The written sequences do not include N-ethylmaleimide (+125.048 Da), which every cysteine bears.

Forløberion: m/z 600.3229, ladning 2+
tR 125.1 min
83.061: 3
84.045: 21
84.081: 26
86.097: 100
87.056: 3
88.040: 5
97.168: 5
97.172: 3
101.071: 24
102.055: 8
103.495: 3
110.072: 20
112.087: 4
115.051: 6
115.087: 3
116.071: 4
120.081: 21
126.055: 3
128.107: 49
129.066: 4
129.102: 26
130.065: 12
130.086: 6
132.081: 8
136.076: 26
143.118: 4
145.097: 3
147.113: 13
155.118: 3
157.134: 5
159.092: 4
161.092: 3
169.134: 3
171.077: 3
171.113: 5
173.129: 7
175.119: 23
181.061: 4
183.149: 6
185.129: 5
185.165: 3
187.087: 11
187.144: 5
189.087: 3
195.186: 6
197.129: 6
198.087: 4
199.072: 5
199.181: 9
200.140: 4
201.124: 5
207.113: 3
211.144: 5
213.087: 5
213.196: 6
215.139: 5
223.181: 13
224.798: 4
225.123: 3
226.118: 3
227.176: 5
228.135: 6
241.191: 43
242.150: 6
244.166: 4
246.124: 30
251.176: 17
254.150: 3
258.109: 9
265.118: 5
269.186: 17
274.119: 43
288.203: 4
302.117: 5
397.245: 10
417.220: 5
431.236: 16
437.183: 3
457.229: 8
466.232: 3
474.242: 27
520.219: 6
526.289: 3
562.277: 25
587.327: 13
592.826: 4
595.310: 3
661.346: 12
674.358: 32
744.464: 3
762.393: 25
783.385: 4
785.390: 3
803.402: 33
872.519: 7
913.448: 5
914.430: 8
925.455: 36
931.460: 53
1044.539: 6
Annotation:
175.119  y1+ +R
417.220  y4+ +GNA
474.242  y5+ +G
587.327  y6+ +L
674.358  y7+ +S
803.402  y8+ +E
931.460  y9+ +Q
466.232  y9++
1044.539  y10+ +L
269.186  b2+ +[+42.0106]-IL
397.245  b3+ +Q
526.289  b4+ +E
785.390  y8-H2O+
913.448  y9-H2O+
914.430  y9-NH3+
457.229  y9-H2O++
251.176  b2-H2O+
595.310  b5-H2O+
128.107  a1+
241.191  a2+
115.051  int GG
143.118  int LG-CO
171.113  int LG
173.129  int SL-CO
201.124  int SL
228.135  int LGG
242.150  int LQ
258.109  int QE
84.045  immonium E-H2O
86.097  immonium L/I
87.056  immonium N
101.071  immonium Q
102.055  immonium E
112.087  immonium R-NH3
Best match: [+42.0106]-ILQESLGGNAR, probability 70%
Neutral mass: 1198.631 Da

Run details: Derived from Drosophila melanogaster. Sample details: strain: S2R+; material: cells; genotype: control knockdown (lacZ dsRNA). Digestion enzyme: trypsin. Spectra from Q Exactive Plus, fragmentation method HCD.